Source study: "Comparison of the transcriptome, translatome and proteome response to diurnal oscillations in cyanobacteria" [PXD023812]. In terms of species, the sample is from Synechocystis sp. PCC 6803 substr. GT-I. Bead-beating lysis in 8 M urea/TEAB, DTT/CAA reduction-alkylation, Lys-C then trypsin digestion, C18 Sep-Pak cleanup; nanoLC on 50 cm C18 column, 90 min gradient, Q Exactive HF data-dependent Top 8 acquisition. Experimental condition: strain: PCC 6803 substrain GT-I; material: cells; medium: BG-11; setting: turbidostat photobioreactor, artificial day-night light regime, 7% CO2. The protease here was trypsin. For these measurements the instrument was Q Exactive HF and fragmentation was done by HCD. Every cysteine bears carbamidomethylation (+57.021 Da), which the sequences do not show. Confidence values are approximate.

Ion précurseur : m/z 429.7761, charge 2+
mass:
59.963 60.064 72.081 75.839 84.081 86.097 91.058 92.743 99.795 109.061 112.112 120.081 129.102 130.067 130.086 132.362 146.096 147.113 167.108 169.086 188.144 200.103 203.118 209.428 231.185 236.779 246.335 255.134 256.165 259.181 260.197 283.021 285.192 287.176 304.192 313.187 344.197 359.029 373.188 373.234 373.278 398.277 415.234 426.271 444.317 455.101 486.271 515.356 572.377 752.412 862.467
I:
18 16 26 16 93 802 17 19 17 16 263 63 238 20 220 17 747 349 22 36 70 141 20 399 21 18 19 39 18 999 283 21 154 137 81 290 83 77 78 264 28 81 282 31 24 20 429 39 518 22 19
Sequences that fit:
1. (+26)-LFGAAILK	probable, 90%
Mods: an acetaldehyde adduct on the N-terminus; Precursor error: +0.2 ppm; Intensity explained: 69%; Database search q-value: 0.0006; Observed mass: 857.538 Da
Ion assignments: 84.081 [immonium K-NH3], 86.097 [immonium L/I], 112.112 [a1], 120.081 [immonium F], 129.102 [y1-H2O], 130.086 [y1-NH3], 147.113 [y1], 200.103 [int(GAA)], 256.165 [int(AAI)], 259.181 [a2], 260.197 [y2], 287.176 [b2], 313.187 [int(GAAI)], 344.197 [b3], 373.278 [y3], 415.234 [b4], 444.317 [y4], 486.271 [b5], 515.356 [y5], 572.377 [y6]